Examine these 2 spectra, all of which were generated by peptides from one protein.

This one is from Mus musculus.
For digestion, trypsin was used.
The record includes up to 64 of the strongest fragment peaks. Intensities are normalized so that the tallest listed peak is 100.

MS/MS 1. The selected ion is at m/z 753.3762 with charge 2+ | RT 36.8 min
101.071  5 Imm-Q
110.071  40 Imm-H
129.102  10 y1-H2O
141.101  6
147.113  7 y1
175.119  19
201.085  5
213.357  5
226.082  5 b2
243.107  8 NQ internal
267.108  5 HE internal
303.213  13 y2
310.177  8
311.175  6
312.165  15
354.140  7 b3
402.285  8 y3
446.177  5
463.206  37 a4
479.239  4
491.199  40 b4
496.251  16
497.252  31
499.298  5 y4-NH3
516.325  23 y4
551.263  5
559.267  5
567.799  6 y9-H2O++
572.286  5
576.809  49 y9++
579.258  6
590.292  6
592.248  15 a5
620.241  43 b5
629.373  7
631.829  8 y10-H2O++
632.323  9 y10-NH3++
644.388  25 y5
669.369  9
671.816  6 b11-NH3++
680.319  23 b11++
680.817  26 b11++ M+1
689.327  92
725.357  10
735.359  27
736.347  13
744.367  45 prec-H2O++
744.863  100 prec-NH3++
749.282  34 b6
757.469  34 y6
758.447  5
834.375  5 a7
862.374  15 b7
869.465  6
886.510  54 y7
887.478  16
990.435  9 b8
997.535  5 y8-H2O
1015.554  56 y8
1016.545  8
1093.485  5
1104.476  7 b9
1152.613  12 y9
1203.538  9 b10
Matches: {"(-17.03)-QNQHEELQNVRK": "confident, 99%"}

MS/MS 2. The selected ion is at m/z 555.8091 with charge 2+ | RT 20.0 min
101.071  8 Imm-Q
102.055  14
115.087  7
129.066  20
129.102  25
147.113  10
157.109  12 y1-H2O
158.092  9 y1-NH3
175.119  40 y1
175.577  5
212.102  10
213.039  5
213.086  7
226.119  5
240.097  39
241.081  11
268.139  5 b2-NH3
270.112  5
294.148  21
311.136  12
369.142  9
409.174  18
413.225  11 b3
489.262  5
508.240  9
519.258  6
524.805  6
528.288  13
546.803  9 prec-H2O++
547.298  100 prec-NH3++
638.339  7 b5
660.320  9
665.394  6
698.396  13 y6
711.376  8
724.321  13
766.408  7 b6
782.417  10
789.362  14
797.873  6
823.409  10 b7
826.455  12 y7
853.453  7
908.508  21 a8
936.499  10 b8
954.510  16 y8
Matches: {"RQQPQQGLR": "confident, 99%"}

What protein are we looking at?
Atlastin-2 (Atl2, Q6PA06).

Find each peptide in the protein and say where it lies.
RQQPQQGLR (10-18), QNQHEELQNVRK (271-282).

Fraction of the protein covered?
4% of the protein: 21 of 583 residues.